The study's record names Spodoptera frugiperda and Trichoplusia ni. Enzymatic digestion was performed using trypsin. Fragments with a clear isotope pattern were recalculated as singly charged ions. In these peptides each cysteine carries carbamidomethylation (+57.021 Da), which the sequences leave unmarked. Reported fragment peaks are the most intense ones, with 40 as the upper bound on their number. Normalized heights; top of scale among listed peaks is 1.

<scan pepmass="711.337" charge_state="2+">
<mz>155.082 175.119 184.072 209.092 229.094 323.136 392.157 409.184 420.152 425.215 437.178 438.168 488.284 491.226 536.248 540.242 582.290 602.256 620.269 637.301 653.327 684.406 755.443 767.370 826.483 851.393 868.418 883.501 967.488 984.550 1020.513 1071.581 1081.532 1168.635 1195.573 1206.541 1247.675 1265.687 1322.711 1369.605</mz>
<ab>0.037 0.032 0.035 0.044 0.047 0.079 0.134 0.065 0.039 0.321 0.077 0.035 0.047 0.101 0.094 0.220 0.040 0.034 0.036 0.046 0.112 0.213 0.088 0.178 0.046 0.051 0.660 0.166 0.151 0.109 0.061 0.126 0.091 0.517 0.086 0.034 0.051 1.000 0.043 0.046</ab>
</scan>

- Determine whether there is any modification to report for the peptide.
  Yes, it is modified: deamidation on N9.

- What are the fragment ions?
  y1+ 175.12, y3+ 425.22, y4+ 540.24, y5+ 653.33, y6+ 767.37, y7+ 868.42, y8+ 967.49, y9+ 1081.53, y10+ 1195.57, y7-NH3+ 851.39, b2-H2O+ 209.09, b3-H2O+ 323.14, b4-H2O+ 437.18, b4-NH3+ 438.17, b5-H2O+ 536.25, b6-H2O+ 637.30, int(NN) 229.09

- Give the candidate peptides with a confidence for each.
  EPNNVTNLN[+0.9840]SYR (high, 99%)